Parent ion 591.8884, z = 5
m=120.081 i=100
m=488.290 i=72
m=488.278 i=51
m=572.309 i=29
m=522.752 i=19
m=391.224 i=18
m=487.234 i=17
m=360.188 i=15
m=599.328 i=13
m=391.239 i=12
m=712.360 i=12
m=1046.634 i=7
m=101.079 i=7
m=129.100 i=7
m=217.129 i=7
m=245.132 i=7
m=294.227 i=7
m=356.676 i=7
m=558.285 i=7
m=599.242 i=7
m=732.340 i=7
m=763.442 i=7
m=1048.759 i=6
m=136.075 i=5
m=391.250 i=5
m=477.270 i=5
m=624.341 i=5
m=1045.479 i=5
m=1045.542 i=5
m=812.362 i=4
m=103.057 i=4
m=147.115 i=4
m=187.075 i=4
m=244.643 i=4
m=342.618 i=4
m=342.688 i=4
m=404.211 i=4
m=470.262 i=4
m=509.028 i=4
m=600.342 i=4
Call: GVDRFHFNAVVTKQDM[Oxidation]DDTFQPPFK (confidence 0.90)
Mods: oxidation on M16; Formula: C133H195N35O40S; Cleavages seen: 8 of 24; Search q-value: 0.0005; Order not shown by the fragments: G1-H6, F7-N8, V11-T19, F20-Q21, P23-F24
Peak assignments: 120.081 Imm-F, 129.100 a2, 147.115 y1, 244.643 y4(2+), 245.132 int. PF, 356.676 b6(2+), 391.239 y3, 487.234 b8(2+), 488.290 y4, 522.752 b9(2+), 558.285 b5-17, 572.309 b10(2+), 599.328 y5-17, 712.360 b6, 763.442 y6

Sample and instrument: The sample under study is from Vitis vinifera. Experimental condition: material: leaf apoplastic fluid; extract: apoplastic proteins, methanol/ammonium acetate precipitated, in-gel trypsin digest. Protein cleavage by trypsin. Spectra were acquired on TripleTOF 6600.